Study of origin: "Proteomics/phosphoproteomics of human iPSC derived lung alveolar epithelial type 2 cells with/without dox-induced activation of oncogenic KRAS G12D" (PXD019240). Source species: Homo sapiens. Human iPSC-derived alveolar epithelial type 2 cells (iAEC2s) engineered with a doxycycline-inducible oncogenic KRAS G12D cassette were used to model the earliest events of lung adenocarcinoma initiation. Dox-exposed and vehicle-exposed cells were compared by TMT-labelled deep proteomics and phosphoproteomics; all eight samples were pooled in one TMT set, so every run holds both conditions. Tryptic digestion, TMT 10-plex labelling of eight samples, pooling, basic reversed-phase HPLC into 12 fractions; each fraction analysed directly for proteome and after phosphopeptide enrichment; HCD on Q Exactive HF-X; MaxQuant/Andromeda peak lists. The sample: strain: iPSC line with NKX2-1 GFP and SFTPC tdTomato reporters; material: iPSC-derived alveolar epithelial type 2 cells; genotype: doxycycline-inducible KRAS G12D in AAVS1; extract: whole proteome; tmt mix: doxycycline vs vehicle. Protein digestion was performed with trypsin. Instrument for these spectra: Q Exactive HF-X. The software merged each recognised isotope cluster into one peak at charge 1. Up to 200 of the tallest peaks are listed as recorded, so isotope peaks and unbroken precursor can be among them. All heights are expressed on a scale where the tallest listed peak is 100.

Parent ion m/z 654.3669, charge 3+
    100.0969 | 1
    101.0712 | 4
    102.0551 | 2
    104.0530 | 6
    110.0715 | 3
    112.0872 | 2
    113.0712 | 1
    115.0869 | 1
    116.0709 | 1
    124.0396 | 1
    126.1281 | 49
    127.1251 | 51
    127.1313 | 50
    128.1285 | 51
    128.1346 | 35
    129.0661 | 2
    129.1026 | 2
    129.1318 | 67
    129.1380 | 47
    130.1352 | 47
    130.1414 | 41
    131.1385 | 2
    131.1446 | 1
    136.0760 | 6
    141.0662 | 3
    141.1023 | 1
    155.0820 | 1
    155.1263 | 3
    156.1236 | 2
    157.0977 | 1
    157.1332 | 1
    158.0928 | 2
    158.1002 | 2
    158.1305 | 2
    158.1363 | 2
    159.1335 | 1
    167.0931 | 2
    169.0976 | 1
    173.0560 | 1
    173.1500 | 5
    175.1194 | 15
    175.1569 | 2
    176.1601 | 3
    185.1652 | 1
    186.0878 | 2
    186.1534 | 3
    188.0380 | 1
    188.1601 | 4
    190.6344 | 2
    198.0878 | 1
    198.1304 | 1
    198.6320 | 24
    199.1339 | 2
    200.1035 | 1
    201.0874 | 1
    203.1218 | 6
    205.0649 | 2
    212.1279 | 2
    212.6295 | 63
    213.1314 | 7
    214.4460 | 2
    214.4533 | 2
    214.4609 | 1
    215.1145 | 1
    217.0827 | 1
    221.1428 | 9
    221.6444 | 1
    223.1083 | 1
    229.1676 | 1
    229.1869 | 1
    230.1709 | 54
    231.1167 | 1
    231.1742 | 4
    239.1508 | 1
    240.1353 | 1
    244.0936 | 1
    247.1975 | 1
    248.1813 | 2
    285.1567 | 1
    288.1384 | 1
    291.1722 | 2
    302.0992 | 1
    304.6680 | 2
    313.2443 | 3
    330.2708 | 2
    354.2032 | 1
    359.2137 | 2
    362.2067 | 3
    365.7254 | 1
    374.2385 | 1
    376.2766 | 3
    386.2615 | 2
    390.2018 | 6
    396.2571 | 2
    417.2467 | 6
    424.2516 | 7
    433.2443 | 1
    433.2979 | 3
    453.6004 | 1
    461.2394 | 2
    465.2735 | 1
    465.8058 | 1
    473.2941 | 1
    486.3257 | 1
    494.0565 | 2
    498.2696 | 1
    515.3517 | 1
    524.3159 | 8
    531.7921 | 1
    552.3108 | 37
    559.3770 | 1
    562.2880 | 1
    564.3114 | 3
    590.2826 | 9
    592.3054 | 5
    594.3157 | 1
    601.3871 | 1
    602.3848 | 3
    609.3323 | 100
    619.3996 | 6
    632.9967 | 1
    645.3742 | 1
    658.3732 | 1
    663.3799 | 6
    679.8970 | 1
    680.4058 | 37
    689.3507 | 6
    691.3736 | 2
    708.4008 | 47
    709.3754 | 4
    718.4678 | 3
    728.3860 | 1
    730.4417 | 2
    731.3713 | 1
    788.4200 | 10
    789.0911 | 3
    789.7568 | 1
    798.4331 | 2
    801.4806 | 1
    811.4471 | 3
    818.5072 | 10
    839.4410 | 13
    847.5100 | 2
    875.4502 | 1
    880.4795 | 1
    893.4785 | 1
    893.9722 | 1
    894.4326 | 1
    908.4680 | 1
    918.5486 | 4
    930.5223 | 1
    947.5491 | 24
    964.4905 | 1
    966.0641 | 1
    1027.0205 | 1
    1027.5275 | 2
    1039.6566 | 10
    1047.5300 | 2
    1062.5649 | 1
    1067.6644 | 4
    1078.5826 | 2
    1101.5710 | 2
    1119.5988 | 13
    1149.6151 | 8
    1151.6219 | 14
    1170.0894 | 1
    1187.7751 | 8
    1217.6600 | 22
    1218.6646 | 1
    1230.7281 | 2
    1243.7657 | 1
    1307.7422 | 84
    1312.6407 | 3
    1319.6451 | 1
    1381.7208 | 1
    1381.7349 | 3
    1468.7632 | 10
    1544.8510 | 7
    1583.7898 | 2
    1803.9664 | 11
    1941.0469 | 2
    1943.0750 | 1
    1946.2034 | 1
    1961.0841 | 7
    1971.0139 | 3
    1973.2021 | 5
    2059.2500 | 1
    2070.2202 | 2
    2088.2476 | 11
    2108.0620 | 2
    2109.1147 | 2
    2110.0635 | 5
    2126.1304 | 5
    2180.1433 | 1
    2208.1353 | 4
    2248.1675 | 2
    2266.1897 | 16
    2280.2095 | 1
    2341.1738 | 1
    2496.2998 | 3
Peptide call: [TMT6plex]-ELK[TMT6plex]THYQADIER (confidence 0.90)
Chemical formula: C81[13C]8H143N21[15N]2O26 | Precursor mass error: +0.3 ppm | Cleavages seen: 7 of 11 | Neutral mass: 1960.079 Da
Fragment assignments:
- imm(Q), 101.07
- imm(E), 102.06
- imm(H), 110.07
- imm(R-NH3), 112.09
- reporter ion, 126.13
- reporter ion, 127.13
- reporter ion, 127.13
- reporter ion, 128.13
- reporter ion, 128.13
- reporter ion, 129.13
- reporter ion, 129.14
- reporter ion, 130.14
- reporter ion, 130.14
- reporter ion, 131.14
- reporter ion, 131.14
- imm(Y), 136.08
- y1-NH3, 158.09
- y1, 175.12
- tag ion, 230.17
- tag ion+i, 231.17
- b1, 359.21
- y3, 417.25
- b4^2, 465.81
- b7^2, 679.90
- y6, 731.37
- y7, 894.43
- b5, 1067.66
- b6, 1230.73
- b9, 1544.85
- prec, 1961.08